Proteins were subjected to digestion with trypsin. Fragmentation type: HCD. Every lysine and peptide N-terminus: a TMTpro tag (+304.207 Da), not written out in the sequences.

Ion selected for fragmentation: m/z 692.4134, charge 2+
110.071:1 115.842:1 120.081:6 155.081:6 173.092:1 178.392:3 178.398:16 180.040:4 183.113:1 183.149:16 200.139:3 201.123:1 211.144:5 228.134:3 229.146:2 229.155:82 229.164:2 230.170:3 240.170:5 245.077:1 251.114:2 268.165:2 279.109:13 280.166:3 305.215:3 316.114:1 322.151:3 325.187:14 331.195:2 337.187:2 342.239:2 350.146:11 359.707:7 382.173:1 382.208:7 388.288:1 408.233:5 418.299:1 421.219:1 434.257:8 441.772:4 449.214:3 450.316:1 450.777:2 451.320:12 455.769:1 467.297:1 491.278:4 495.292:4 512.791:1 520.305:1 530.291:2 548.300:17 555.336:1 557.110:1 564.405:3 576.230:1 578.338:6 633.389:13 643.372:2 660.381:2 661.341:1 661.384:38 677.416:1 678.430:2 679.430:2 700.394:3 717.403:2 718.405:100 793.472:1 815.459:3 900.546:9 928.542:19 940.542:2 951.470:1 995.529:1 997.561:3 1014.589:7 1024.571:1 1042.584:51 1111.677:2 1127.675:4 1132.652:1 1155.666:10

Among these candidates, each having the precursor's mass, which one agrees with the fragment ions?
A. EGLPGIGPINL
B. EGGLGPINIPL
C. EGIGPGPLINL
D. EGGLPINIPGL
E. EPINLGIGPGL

EGGLGPINIPL, option B.

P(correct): 99%
Peaks accounted for: 155.081: internal GP, 200.139: internal IN-CO, 211.144: y2-H2O, 228.134: internal IN, 229.155: y2, 268.165: internal LGP, 305.215: tag ion, 325.187: internal PIN, 342.239: y3, 382.208: internal GPIN, 434.257: b1, 491.278: b2, 520.305: a3, 530.291: b3-H2O, 548.300: b3, 633.389: a4, 643.372: b4-H2O, 661.384: b4, 700.394: b5-H2O, 718.405: b5, 815.459: b6, 900.546: a7, 928.542: b7, 1014.589: a8, 1024.571: b8-H2O, 1042.584: b8, 1127.675: a9, 1155.666: b9